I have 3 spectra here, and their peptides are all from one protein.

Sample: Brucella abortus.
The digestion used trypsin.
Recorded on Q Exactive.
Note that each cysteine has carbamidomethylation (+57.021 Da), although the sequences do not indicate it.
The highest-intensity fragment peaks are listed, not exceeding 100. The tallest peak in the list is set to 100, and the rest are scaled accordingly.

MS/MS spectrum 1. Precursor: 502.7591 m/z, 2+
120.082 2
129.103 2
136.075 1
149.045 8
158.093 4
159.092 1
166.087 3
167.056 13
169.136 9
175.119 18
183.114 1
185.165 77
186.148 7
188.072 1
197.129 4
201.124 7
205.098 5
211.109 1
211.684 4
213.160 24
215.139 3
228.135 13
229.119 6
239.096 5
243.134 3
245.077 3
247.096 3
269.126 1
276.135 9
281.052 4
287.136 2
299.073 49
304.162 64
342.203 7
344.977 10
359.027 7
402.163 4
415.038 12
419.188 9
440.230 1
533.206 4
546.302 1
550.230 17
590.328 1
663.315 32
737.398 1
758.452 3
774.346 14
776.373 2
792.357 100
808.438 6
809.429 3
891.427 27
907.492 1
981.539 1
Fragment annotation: y1-NH3 at 158.09 | y1 at 175.12 | a2 at 185.17 | int(VE-CO) at 201.12 | int(VE-H2O) at 211.11 | b2 at 213.16 | int(EL-CO) at 215.14 | int(VE) at 229.12 | int(EL) at 243.13 | int(DE) at 245.08 | y2-NH3 at 287.14 | y2 at 304.16 | b3 at 342.20 | y3-NH3 at 402.16 | y3 at 419.19 | y4-NH3 at 533.21 | y4 at 550.23 | y5 at 663.32 | y6-H2O at 774.35 | y6 at 792.36 | y7 at 891.43
Assignment: IVELMDER - 0.99

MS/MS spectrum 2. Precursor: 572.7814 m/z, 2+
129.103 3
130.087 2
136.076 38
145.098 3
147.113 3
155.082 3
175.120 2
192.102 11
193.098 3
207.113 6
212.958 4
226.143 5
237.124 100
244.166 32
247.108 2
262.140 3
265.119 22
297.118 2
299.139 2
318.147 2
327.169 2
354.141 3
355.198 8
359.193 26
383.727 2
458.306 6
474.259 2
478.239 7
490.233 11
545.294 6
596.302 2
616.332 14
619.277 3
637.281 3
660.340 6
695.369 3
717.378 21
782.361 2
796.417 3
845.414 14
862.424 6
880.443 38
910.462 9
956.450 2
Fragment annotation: y1-H2O at 129.10 | y1-NH3 at 130.09 | Y immonium at 136.08 | y1 at 147.11 | a2 at 237.12 | y2 at 244.17 | b2-H2O at 247.11 | b2 at 265.12 | y3-H2O at 355.20 | y7^2 at 359.19 | y4 at 474.26 | y5 at 545.29 | y6 at 616.33 | y7 at 717.38 | y8-H2O at 862.42 | y8 at 880.44
Assignment: TYYTAATEPK - 0.99

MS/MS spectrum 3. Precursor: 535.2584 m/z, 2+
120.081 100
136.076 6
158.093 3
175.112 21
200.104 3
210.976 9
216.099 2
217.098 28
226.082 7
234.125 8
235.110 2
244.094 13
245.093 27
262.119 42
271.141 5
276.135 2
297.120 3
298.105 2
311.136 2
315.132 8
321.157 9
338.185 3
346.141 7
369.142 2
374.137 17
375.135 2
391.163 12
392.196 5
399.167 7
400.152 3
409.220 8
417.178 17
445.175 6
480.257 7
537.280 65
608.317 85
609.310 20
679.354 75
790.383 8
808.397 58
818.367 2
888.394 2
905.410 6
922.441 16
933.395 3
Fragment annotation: F immonium at 120.08 | Y immonium at 136.08 | y1-NH3 at 158.09 | int(AAG) at 200.10 | int(NE-CO) at 216.10 | int(NE-H2O) at 226.08 | a2 at 234.13 | int(AY) at 235.11 | int(NE) at 244.09 | b2-NH3 at 245.09 | b2 at 262.12 | int(AAGA) at 271.14 | int(NEA-H2O) at 297.12 | int(NEA) at 315.13 | y2-NH3 at 321.16 | y2 at 338.19 | b3-NH3 at 374.14 | b3 at 391.16 | y3-NH3 at 392.20 | y3 at 409.22 | b4-NH3 at 445.18 | y4 at 480.26 | y5 at 537.28 | y6 at 608.32 | y7 at 679.35 | y8-H2O at 790.38 | y8 at 808.40 | y9-NH3 at 905.41 | y9 at 922.44
Assignment: FNEAAGAAYR - 0.99

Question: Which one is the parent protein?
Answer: Valine--tRNA ligase (valS, Q57DG5).

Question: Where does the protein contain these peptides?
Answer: TYYTAATEPK (5-14), IVELMDER (348-355), FNEAAGAAYR (659-668).

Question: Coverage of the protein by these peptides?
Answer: Coverage by residue: 28 of 910 (3%).